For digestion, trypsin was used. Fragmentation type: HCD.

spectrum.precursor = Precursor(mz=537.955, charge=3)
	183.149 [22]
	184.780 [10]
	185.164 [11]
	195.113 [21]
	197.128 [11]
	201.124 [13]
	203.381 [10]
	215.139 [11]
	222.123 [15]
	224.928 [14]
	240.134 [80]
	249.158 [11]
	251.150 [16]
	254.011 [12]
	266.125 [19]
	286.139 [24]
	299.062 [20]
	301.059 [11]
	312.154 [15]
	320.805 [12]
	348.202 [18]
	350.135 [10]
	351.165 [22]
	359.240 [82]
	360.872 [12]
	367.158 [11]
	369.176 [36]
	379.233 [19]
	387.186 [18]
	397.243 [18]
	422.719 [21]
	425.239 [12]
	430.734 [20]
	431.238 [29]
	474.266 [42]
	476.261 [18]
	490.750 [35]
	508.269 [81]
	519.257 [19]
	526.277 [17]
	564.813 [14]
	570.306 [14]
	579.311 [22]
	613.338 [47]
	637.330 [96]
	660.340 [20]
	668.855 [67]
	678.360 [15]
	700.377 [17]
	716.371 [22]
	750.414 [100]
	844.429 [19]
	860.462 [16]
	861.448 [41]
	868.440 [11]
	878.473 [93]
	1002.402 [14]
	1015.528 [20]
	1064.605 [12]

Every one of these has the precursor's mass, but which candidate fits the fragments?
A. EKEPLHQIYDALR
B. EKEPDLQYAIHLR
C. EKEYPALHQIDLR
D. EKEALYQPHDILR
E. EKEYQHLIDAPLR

Option A. Matched b and y ion counts: 10 for A, 3 for B, 2 for C, 4 for D and 2 for E.

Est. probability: 99%
Marked peaks: y6 (750.41), y5 (637.33), y7 (878.47), y3 (359.24), y8^2 (508.27), b2-H2O (240.13), y11-H2O^2 (668.86), y10^2 (613.34), y4 (474.27), y7-NH3 (861.45), b3-H2O (369.18), b6-H2O (716.37), b5-H2O (579.31), b7-H2O^2 (422.72), y8 (1015.53), y7-H2O^2 (430.73), int HQ (266.13), b7-H2O (844.43), int PLH (348.20), b3 (387.19), int PLHQ (476.26), int LH (251.15), y7-H2O (860.46), y9^2 (564.81), int YDA (350.14)